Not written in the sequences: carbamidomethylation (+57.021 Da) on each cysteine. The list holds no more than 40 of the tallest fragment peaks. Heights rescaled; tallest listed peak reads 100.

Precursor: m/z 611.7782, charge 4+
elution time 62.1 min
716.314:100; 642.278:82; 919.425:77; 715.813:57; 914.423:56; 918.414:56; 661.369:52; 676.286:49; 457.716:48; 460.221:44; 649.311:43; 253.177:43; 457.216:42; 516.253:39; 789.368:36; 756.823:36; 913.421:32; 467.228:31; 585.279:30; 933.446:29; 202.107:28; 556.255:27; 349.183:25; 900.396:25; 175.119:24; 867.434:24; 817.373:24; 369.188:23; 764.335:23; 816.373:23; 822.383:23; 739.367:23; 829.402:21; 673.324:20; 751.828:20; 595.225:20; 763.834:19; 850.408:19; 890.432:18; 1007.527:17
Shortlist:
1) AHYTGWLNAFGDEDGAKFDSSR (90%)
Modifications: none | Chemical formula: C108H150N30O36 | Calculated monoisotopic mass: 2443.0829 Da | Mass error: +0.3 ppm | Backbone bonds with an ion: 9 of 21 | Source protein: peptidylprolyl isomerase (FKB2, D7FVA7) | Residues: 129-150 | Taxon: Ectocarpus siliculosus | Observed mass: 2443.084 Da | Order not fixed by the main ion series: A1-W6, N8-A9, G11-D12, E13-D14, G15-A16, K17-D19
Peak annotations: b6 716.314 | y12++ 642.278 | y13++ 715.813 | y10++ 556.255 | y3 349.183 | y1 175.119 | y8 867.434 | y6 739.367 | b7 829.402 | y8-NH3 850.408

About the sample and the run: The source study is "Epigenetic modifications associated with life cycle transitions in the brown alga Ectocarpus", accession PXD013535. The sample originates from Ectocarpus siliculosus. Recorded for this sample: strain: Ec32; material: histones from isolated nuclei; extract: acid-extracted histones, SDS-PAGE gel band, protease digest. Protease used: trypsin. Acquisition: HCD on Q Exactive HF-X.